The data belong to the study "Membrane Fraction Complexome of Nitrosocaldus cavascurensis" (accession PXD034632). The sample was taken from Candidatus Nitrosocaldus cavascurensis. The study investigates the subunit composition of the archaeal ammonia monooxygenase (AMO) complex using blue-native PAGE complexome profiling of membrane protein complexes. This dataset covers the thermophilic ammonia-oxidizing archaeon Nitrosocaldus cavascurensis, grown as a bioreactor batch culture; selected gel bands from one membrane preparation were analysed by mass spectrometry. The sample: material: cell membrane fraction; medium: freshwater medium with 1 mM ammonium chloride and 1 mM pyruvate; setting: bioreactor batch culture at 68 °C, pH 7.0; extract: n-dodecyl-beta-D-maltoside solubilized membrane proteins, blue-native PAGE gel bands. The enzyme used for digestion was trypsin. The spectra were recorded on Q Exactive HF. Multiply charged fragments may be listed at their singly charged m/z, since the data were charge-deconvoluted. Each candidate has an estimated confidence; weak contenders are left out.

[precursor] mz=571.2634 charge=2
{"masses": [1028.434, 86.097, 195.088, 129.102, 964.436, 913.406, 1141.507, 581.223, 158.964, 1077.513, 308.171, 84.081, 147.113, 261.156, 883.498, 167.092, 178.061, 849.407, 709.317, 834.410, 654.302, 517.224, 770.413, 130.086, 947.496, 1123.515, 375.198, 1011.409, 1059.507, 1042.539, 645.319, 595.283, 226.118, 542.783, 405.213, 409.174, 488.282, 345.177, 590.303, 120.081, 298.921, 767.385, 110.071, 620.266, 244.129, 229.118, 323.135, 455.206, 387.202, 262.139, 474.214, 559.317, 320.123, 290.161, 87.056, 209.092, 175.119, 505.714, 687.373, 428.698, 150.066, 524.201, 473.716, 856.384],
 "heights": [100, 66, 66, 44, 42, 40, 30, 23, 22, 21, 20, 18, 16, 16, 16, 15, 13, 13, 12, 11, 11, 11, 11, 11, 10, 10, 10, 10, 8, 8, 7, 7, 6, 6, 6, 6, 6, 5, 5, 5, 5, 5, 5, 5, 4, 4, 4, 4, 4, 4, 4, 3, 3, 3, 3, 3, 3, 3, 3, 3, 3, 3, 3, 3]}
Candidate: IN[Deamidated]GFKGDM[Oxidation]DK
P(correct): 99%
PTMs: deamidation on N2 and oxidation on M8
Theoretical neutral mass: 1140.5121 Da
Precursor mass error: +0.1 ppm
Share of listed intensity explained: 54%
Cleavages seen: 9 of 9
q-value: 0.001
Protein's organism: Candidatus Nitrosocaldus
Measured neutral mass: 1140.512 Da
Residues the ladder does not order: none
Marked peaks:
1028.434  y9
86.097  imm. L/I
129.102  y1-H2O
964.436  y9-CH4SO
913.406  y8
581.223  y5
84.081  imm. K-NH3
147.113  y1
849.407  y8-CH4SO
709.317  y6
517.224  y5-CH4SO
130.086  y1-NH3
1011.409  y9-NH3
645.319  y6-CH4SO
409.174  y3
345.177  y3-CH4SO
120.081  imm. F
244.129  y2-H2O
229.118  b2
262.139  y2
320.123  internal N[Deamidated]GF
505.714  y9-H2O^2+
428.698  y7^2+
524.201  y4
856.384  y7